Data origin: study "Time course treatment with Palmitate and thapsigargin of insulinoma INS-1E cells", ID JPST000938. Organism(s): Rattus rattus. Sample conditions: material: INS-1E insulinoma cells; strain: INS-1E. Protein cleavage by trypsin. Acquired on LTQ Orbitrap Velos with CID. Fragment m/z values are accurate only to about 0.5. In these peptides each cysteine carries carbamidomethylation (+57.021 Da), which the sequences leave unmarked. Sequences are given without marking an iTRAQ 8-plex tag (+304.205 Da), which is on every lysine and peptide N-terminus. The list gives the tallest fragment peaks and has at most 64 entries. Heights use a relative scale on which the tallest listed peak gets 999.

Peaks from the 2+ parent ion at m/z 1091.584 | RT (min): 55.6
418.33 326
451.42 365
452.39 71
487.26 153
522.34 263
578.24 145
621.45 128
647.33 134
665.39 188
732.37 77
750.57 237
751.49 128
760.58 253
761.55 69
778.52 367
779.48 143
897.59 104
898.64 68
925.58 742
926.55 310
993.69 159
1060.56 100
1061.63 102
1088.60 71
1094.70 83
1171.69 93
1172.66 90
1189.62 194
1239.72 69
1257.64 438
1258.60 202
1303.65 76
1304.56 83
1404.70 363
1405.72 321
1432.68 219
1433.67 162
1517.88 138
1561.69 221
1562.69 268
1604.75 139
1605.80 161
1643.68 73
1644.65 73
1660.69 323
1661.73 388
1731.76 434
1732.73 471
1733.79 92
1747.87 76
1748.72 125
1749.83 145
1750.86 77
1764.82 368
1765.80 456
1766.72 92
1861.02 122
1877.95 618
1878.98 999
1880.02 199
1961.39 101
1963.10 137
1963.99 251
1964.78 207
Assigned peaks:
- 925.58: b5
- 1732.73: b12 iso1
- 1765.80: y12 iso1
- 1257.64: y8
- 1731.76: b12
- 1661.73: b11 iso1
- 1764.82: y12
- 778.52: b4
- 451.42: y1
- 1404.70: y9
- 418.33: b1
- 1660.69: b11
- 1405.72: y9 iso1
- 926.55: b5 iso1
- 1562.69: b10 iso1
- 522.34: y2
- 760.58: b4-H2O
- 750.57: y4 or a4
- 1561.69: b10
- 1432.68: b9
- 1258.60: y8 iso1
- 1189.62: b7
- 665.39: b3
- 1433.67: b9 iso1
- 1605.80: y11 iso1
- 993.69: y6
- 578.24: b2
- 779.48: b4 iso1
- 1604.75: y11
- 1517.88: y10
- 647.33: b3-H2O
- 621.45: y3
- 897.59: a5
- 1060.56: a6
- 1171.69: b7-H2O
- 1094.70: y7
- 732.37: y4-H2O
- 1303.65: b8
- 1747.87: y12-NH3
- 1644.65: b11-NH3 iso1
- 1643.68: b11-NH3
- 452.39: y1 iso1
- 1088.60: b6
- 1239.72: y8-H2O
- 761.55: b4-H2O iso1
Sequence: LCSLFYTNEEVAK
How sure: firm
Modifications: only the fixed ones
Formula: C84[13C]14H156N22[15N]2O29S
Matched intensity: 73%
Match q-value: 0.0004
Source protein: Matrin-3 (Matr3, P43244)